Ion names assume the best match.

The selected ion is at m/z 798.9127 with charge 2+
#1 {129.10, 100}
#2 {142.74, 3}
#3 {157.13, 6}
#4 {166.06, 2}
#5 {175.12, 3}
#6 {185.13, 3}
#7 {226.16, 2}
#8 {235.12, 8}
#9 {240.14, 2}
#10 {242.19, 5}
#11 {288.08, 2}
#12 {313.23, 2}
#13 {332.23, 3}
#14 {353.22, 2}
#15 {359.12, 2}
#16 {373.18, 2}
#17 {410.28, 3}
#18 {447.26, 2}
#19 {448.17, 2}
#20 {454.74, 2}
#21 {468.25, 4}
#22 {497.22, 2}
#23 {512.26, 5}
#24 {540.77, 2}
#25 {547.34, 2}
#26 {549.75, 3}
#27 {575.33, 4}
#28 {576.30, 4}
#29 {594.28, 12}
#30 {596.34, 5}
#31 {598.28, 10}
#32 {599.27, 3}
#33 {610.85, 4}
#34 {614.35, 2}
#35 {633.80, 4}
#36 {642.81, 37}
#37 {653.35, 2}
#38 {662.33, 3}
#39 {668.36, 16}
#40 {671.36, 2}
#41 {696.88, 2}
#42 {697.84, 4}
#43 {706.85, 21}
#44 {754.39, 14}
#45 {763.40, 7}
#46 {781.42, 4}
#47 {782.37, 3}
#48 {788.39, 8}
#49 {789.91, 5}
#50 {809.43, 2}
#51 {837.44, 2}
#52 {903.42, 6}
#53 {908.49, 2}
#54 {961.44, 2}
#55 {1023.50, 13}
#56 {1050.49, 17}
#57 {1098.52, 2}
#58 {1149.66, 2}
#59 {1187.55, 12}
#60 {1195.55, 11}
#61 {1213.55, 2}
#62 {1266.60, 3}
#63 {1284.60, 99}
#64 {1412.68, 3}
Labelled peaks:
y5 448.17
y8 +RLA 788.39
y9 +D 903.42
y10 +F 1050.49
y11 +H 1187.55
y11^2+ 594.28
y12 +P 1284.60
y12^2+ 642.81
y13^2+ +K 706.85
y14^2+ +L 763.40
b2 +AL 185.13
b3 +K 313.23
b4 +P 410.28
b5 +H 547.34
b7 +FD 809.43
b10 +RLA 1149.66
b10^2+ 575.33
b11^2+ +A 610.85
b12^2+ +D 668.36
b13^2+ +G 696.88
b14^2+ +D 754.39
y4-H2O 359.12
y12-H2O 1266.60
y12-H2O^2+ 633.80
y13-H2O^2+ 697.84
a2 157.13
parent-H2O^2+ 789.91
int(KP) 226.16
int(PH) 235.12
int(LK) 242.19
int(DGD) 288.08
int(PHFD) 497.22
Peptide: ALKPHFDRLAADGDA
Estimated confidence: very high, 99%
Elemental formula: C70H109N21O22
Calculated mass: 1595.8056 Da
Matched intensity: 60%
Backbone bonds with an ion: 12 of 14
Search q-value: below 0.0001
Precursor neutral mass: 1595.811 Da
Order not shown by the fragments: R8-A10

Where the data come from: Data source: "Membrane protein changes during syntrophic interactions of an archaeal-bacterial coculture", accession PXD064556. The study covers Nitratidesulfovibrio vulgaris str. Hildenborough and Methanococcus maripaludis S2. Recorded for this sample: material: whole cells; medium: CCMA medium, anaerobic, 37 °C; time: stationary phase. Cleavage enzyme: trypsin. Instrument and fragmentation method: Orbitrap Exploris 480, HCD.